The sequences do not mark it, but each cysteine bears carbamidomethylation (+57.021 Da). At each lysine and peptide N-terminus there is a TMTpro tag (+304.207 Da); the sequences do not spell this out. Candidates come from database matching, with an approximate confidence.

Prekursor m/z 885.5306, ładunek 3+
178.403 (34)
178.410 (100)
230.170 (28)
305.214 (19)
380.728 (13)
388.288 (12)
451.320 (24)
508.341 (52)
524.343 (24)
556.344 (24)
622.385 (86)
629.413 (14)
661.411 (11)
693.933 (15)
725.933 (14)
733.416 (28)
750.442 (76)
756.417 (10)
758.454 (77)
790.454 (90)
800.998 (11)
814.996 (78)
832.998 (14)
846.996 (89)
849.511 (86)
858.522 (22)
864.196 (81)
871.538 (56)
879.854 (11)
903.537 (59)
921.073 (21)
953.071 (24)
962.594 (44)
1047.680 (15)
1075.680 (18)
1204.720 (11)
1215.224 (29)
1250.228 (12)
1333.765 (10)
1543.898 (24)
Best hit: M[Oxidation]LNKPIEEIIVQNGK
Reliability: 0.99
Molecular formula: C100[13C]21H207N23[15N]6O33S | Intensity explained: 61% | Bonds covered: 10 of 14 | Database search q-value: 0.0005 | Protein: Rab GDP dissociation inhibitor beta (GDI2, P50395) | Protein positions: 250-264 | Measured neutral mass: 2653.570 Da | Residues whose order the peaks leave open: M1-K4, P5-I6
Peak assignments: 305.214 = intact tag; 451.320 = y1; 508.341 = y2; 556.344 = b4^2; 622.385 = y3; 661.411 = b6^2; 725.933 = b7^2; 733.416 = y4-NH3; 750.442 = y4; 790.454 = b8^2; 846.996 = b9^2; 849.511 = y5; 864.196 = prec-CH4SO^3; 879.854 = prec-NH3^3; 903.537 = b10^2; 953.071 = b11^2; 962.594 = y6; 1047.680 = b4-CH4SO; 1075.680 = y7; 1204.720 = y8; 1333.765 = y9; 1543.898 = y11

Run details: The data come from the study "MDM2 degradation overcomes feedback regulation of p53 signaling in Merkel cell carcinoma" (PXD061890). Source organism: Homo sapiens. The sample was digested using trypsin. Which instrument and fragmentation? Orbitrap Fusion Lumos and HCD.